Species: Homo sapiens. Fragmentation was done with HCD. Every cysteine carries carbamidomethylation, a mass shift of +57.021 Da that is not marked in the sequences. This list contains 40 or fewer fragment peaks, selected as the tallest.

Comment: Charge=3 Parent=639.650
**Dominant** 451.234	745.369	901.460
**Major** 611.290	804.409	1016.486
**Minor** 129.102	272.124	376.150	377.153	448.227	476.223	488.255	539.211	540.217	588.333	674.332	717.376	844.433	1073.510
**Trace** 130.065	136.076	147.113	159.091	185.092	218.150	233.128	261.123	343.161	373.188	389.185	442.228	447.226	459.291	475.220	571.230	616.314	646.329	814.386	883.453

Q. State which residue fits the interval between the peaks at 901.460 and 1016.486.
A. The match is aspartate (D): gap 115.026, residue mass 115.027.

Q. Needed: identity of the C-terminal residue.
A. The residue is lysine (K).

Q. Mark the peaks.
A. {"147.113": "y1 +K", "218.150": "y2 +A", "459.291": "y4 +QL", "588.333": "y5 +E", "717.376": "y6 +E", "804.409": "y7 +S", "1073.510": "y10 +GDP", "389.185": "b3 +KME", "488.255": "b4 +V", "674.332": "b5 +W", "745.369": "b6 +A", "373.188": "b6^2", "844.433": "b7 +V", "901.460": "b8 +G", "451.234": "b8^2", "1016.486": "b9 +D", "129.102": "y1-H2O", "883.453": "b8-H2O", "442.228": "b8-H2O^2", "185.092": "internal PS", "272.124": "internal VGD", "343.161": "internal AVGD", "159.091": "imm. W"}

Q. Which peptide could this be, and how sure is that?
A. KMEVWAVGDPSEEQLAK
Estimated confidence: confident, 99%

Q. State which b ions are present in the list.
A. b3, b4, b5, b6, b7, b8 and b9.

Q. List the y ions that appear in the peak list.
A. y1, y2, y4, y5, y6, y7 and y10.